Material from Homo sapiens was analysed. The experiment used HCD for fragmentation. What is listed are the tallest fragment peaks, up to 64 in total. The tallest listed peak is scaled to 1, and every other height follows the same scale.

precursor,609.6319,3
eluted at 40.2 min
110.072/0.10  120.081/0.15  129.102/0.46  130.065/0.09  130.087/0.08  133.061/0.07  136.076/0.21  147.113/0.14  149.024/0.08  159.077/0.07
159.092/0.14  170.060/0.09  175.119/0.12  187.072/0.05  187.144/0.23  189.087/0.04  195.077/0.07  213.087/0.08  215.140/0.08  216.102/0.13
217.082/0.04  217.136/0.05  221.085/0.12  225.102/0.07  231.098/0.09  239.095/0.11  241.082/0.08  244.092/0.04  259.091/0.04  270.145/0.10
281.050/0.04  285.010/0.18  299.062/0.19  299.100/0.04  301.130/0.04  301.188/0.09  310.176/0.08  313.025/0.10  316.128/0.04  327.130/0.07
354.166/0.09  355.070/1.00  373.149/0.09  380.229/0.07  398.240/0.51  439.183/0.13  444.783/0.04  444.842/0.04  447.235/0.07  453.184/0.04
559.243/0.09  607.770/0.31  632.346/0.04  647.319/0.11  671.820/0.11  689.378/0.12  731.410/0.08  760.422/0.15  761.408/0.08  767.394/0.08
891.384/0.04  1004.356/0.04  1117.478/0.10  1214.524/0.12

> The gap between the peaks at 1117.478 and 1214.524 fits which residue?
The gap is 97.046, which matches proline (P), residue mass 97.053.

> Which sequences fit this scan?
EELLKPPEDEAEHYK (very strong)

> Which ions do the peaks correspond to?
imm H	110.07
y(1)-H2O	129.10
y(1)-NH3	130.09
imm Y	136.08
y(1)	147.11
a(2)	231.10
b(2)-H2O	241.08
b(2)	259.09
y(2)	310.18
b(3)-H2O	354.17
internal-PPED	439.18
y(3)	447.24
y(9)^2	559.24
y(10)^2	607.77
y(5)	647.32
y(11)^2	671.82
y(7)	891.38
y(9)	1117.48
y(10)	1214.52

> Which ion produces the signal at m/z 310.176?
It is y(2) at m/z 310.176: the last 2 residues (YK), charge 1+.

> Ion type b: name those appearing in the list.
b2.

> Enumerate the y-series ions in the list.
y1, y2, y3, y5, y7, y9, y10 and y11.

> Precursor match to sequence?
Computed m/z 609.6317, giving +0.3 ppm error.